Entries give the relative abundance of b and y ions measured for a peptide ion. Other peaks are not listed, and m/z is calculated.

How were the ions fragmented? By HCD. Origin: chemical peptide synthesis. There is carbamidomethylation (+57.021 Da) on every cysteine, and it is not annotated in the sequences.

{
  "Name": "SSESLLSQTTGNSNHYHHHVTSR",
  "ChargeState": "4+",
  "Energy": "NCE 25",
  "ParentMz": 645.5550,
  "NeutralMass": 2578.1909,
  "peakList": [[1038.491,2,"y_18^2"],[981.949,11,"y_17^2"],[938.433,4,"y_16^2"],[874.404,19,"y_15^2"],[832.405,2,"b_8"],[831.394,3,"y_22^3"],[823.880,13,"y_14^2"],[802.383,23,"y_21^3"],[773.356,14,"y_13^2"],[759.369,43,"y_20^3"],[744.846,3,"y_12^2"],[736.385,1,"y_6"],[730.358,23,"y_19^3"],[704.346,2,"b_7"],[692.663,92,"y_18^3"],[687.824,3,"y_11^2"],[654.969,100,"y_17^3"],[644.308,2,"y_10^2"],[625.958,20,"y_16^3"],[617.314,9,"b_6"],[615.278,2,"b_17^3"],[587.287,1,"y_9^2"],[583.272,18,"y_15^3"],[549.589,6,"y_14^3"],[518.757,1,"y_8^2"],[515.907,3,"y_13^3"],[504.230,11,"b_5"],[496.900,1,"y_12^3"],[462.267,1,"y_4"],[437.226,1,"y_7^2"],[391.146,10,"b_4"],[368.696,2,"y_6^2"],[363.199,1,"y_3"],[304.114,9,"b_3"],[300.167,1,"y_5^2"],[175.119,1,"y_1"],[175.071,19,"b_2"]]
}

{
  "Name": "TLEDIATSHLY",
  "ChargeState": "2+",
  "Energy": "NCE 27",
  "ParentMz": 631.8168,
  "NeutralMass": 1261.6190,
  "peakList": [[1161.579,2,"y_10"],[1081.552,3,"b_10"],[1048.495,100,"y_9"],[968.468,4,"b_9"],[919.452,44,"y_8"],[831.409,1,"b_8"],[804.425,18,"y_7"],[744.377,1,"b_7"],[691.341,62,"y_6"],[643.330,5,"b_6"],[620.304,28,"y_5"],[581.293,4,"y_10^2"],[572.293,11,"b_5"],[541.280,3,"b_10^2"],[524.751,4,"y_9^2"],[519.256,11,"y_4"],[484.738,5,"b_9^2"],[459.209,26,"b_4"],[432.224,8,"y_3"],[402.716,1,"y_7^2"],[344.182,13,"b_3"],[295.165,4,"y_2"],[215.139,62,"b_2"],[182.081,5,"y_1"]]
}

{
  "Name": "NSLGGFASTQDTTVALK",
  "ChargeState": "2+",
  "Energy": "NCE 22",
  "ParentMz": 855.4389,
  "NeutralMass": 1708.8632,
  "peakList": [[1563.765,4,"b_16"],[1508.796,5,"y_15"],[1450.681,6,"b_15"],[1395.711,74,"y_14"],[1379.644,10,"b_14"],[1338.690,28,"y_13"],[1281.668,23,"y_12"],[1280.575,3,"b_13"],[1179.528,3,"b_12"],[1134.600,90,"y_11"],[1078.480,4,"b_11"],[1063.563,100,"y_10"],[976.531,43,"y_9"],[963.453,5,"b_10"],[875.483,26,"y_8"],[835.394,5,"b_9"],[798.417,14,"y_16^2"],[754.901,73,"y_15^2"],[747.425,22,"y_7"],[734.347,11,"b_8"],[698.359,18,"y_14^2"],[669.849,3,"y_13^2"],[647.315,28,"b_7"],[641.338,3,"y_12^2"],[632.398,11,"y_6"],[576.278,34,"b_6"],[567.804,1,"y_11^2"],[531.350,11,"y_5"],[430.302,12,"y_4"],[429.209,15,"b_5"],[372.188,30,"b_4"],[331.234,69,"y_3"],[315.166,70,"b_3"],[260.197,24,"y_2"],[202.082,35,"b_2"],[147.113,22,"y_1"]]
}

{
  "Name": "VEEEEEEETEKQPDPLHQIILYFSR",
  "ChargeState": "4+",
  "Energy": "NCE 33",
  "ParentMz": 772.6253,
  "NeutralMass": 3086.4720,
  "peakList": [[1598.869,17,"y_13"],[1501.816,3,"y_12"],[1386.789,28,"y_11"],[1365.667,2,"y_22^2"],[1236.624,8,"y_20^2"],[1233.464,2,"b_10"],[1176.652,36,"y_9"],[1172.103,6,"y_19^2"],[1107.581,12,"y_18^2"],[1043.060,16,"y_17^2"],[1039.594,81,"y_8"],[996.808,8,"y_24^3"],[992.536,9,"y_16^2"],[953.794,19,"y_23^3"],[942.783,3,"b_23^3"],[928.015,16,"y_15^2"],[911.535,67,"y_7"],[910.780,5,"y_22^3"],[867.766,10,"y_21^3"],[863.967,2,"y_14^2"],[824.752,5,"y_20^3"],[799.938,52,"y_13^2"],[798.451,68,"y_6"],[781.737,5,"y_19^3"],[751.412,7,"y_12^2"],[738.723,3,"y_18^3"],[693.898,97,"y_11^2"],[685.367,56,"y_5"],[645.372,5,"y_10^2"],[588.830,70,"y_9^2"],[572.283,32,"y_4"],[520.300,2,"y_8^2"],[409.219,15,"y_3"],[358.161,15,"b_3"],[262.151,7,"y_2"],[229.118,100,"b_2"],[175.119,14,"y_1"]]
}

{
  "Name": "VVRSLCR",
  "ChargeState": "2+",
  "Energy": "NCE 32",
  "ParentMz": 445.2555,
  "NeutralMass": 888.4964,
  "peakList": [[715.392,23,"b_6"],[555.361,23,"b_5"],[535.266,49,"y_4"],[448.234,12,"y_3"],[442.277,3,"b_4"],[395.721,13,"y_6^2"],[355.245,12,"b_3"],[346.187,19,"y_5^2"],[335.150,11,"y_2"],[199.144,16,"b_2"],[175.119,100,"y_1"]]
}

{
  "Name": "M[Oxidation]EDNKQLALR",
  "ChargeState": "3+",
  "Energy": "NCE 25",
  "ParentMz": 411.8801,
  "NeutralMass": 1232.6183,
  "peakList": [[875.393,1,"b_7"],[842.521,1,"y_7"],[762.309,6,"b_6"],[728.478,1,"y_6"],[634.250,7,"b_5"],[600.383,28,"y_5"],[543.799,17,"y_9^2"],[506.155,5,"b_4"],[479.277,29,"y_8^2"],[473.719,1,"b_8^2"],[472.324,91,"y_4"],[438.200,2,"b_7^2"],[421.764,29,"y_7^2"],[392.112,9,"b_3"],[381.658,5,"b_6^2"],[364.742,7,"y_6^2"],[359.240,100,"y_3"],[317.629,1,"b_5^2"],[300.695,4,"y_5^2"],[288.203,30,"y_2"],[277.085,9,"b_2"],[236.666,3,"y_4^2"],[180.124,3,"y_3^2"],[175.119,15,"y_1"],[144.605,1,"y_2^2"]]
}

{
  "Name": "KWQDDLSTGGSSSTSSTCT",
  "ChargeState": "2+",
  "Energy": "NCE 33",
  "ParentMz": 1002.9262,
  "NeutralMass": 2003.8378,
  "peakList": [[1349.597,4,"b_13"],[1262.565,5,"b_12"],[1175.533,9,"b_11"],[1088.501,8,"b_10"],[1031.479,6,"b_9"],[974.458,13,"b_8"],[873.410,18,"b_7"],[786.378,26,"b_6"],[769.342,5,"b_15^2"],[743.288,2,"y_7"],[673.294,16,"b_5"],[656.256,8,"y_6"],[631.786,2,"b_12^2"],[588.270,4,"b_11^2"],[558.267,14,"b_4"],[555.208,4,"y_5"],[544.754,3,"b_10^2"],[468.176,5,"y_4"],[443.240,12,"b_3"],[381.144,20,"y_3"],[315.182,7,"b_2"],[280.096,100,"y_2"],[120.066,3,"y_1"]]
}

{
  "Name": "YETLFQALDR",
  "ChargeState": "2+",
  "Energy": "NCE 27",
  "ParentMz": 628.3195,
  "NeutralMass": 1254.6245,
  "peakList": [[1092.568,10,"y_9"],[963.526,100,"y_8"],[862.478,36,"y_7"],[853.409,1,"b_7"],[782.372,1,"b_6"],[749.394,100,"y_6"],[654.313,3,"b_5"],[602.326,44,"y_5"],[546.788,1,"y_9^2"],[507.245,5,"b_4"],[482.267,5,"y_8^2"],[474.267,28,"y_4"],[431.743,1,"y_7^2"],[403.230,11,"y_3"],[394.161,35,"b_3"],[375.201,7,"y_6^2"],[293.113,64,"b_2"],[290.146,9,"y_2"],[175.119,10,"y_1"]]
}

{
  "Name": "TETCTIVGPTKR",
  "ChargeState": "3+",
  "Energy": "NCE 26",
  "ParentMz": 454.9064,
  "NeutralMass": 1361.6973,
  "peakList": [[871.536,6,"y_8"],[770.488,4,"y_7"],[706.308,2,"b_6"],[657.404,22,"y_6"],[631.332,13,"y_11^2"],[593.224,3,"b_5"],[566.811,100,"y_10^2"],[558.336,32,"y_5"],[516.287,16,"y_9^2"],[501.314,9,"y_4"],[436.272,8,"y_8^2"],[404.262,1,"y_3"],[385.748,3,"y_7^2"],[332.145,2,"b_3"],[329.206,6,"y_6^2"],[279.672,11,"y_5^2"],[251.161,5,"y_4^2"],[231.098,30,"b_2"],[175.119,2,"y_1"]]
}

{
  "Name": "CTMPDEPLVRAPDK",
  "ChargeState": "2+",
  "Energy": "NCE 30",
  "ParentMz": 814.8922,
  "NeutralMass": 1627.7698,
  "peakList": [[1367.699,12,"y_12"],[1270.592,6,"b_11"],[1236.658,100,"y_11"],[1199.555,1,"b_10"],[1139.605,9,"y_10"],[1024.579,24,"y_9"],[895.536,51,"y_8"],[798.483,1,"y_7"],[734.877,2,"y_13^2"],[734.248,5,"b_6"],[685.399,5,"y_6"],[684.353,33,"y_12^2"],[618.833,54,"y_11^2"],[605.206,2,"b_5"],[586.331,12,"y_5"],[512.793,7,"y_9^2"],[448.272,1,"y_8^2"],[430.230,5,"y_4"],[393.126,21,"b_3"],[359.193,9,"y_3"],[262.086,51,"b_2"],[147.113,13,"y_1"]]
}

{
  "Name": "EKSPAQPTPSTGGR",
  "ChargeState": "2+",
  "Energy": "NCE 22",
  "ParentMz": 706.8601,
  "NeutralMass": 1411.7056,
  "peakList": [[1155.575,35,"y_12"],[1068.543,61,"y_11"],[900.453,6,"y_9"],[839.426,5,"b_8"],[772.395,100,"y_8"],[642.339,24,"y_13^2"],[641.325,42,"b_6"],[578.291,53,"y_12^2"],[574.294,18,"y_6"],[534.775,40,"y_11^2"],[345.177,48,"b_3"],[258.145,18,"b_2"]]
}

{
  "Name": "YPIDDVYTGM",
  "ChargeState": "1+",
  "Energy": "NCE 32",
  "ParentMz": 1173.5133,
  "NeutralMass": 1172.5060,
  "peakList": [[866.393,8,"b_7"],[703.330,78,"b_6"],[604.261,100,"b_5"],[489.234,28,"b_4"],[374.207,14,"b_3"],[261.123,41,"b_2"],[207.080,6,"y_2"]]
}